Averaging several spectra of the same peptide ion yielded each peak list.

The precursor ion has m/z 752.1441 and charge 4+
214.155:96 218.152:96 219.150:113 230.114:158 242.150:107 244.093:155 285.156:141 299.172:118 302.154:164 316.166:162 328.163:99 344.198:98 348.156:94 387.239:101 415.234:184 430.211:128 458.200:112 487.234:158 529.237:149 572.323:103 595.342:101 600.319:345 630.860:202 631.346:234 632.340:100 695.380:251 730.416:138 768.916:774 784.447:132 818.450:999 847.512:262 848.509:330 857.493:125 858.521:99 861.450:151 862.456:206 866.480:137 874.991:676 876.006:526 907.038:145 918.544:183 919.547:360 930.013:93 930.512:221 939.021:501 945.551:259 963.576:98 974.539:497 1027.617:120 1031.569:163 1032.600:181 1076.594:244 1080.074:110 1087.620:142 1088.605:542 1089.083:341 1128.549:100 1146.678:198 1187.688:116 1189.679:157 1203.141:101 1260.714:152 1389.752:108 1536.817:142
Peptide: AMVQGITQN(deam)NAQIVFEALMSNLRKEAK
Confidence: very likely
Next best: AMVQGITQNN(deam)AQIVFEALMSNLRKEAK (long shot)
Mods: deamidation on N9; Monoisotopic mass: 3004.5474 Da; Explained intensity: 61%; Bonds covered: 18 of 26; Protein: Periplasmic chaperone PpiD (ppiD, P0ADY1); Residues: 587-613; Protein's organism: Escherichia coli; Order taken from the database: A1-V3, T7-Q8, N21-E25, A26-K27
Fragment annotation, taking the likeliest candidate: 214.155: int(QI-CO), 218.152: y2, 230.114: int(TQ), 242.150: int(QI), 244.093: int(QN(deam)), 285.156: int(VQG), 299.172: int(QGI), 302.154: b3, 316.166: int(ALM), 348.156: int(FEA), 430.211: b4, 487.234: b5, 572.323: a6, 595.342: y10++, 600.319: b6, 630.860: y11++, 695.380: y12++, 768.916: y13++, 818.450: y14++, 858.521: y7, 866.480: y15-NH3++, 874.991: y15++, 930.013: y16-H2O++, 930.512: y16-NH3++, 939.021: y16++, 945.551: y8, 974.539: y17++, 1031.569: y18++, 1076.594: y9, 1080.074: y19-H2O++, 1089.083: y19++, 1189.679: y10, 1260.714: y11, 1389.752: y12, 1536.817: y13

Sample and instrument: The biological source of the sample is Escherichia coli. Peptide fragmentation: HCD.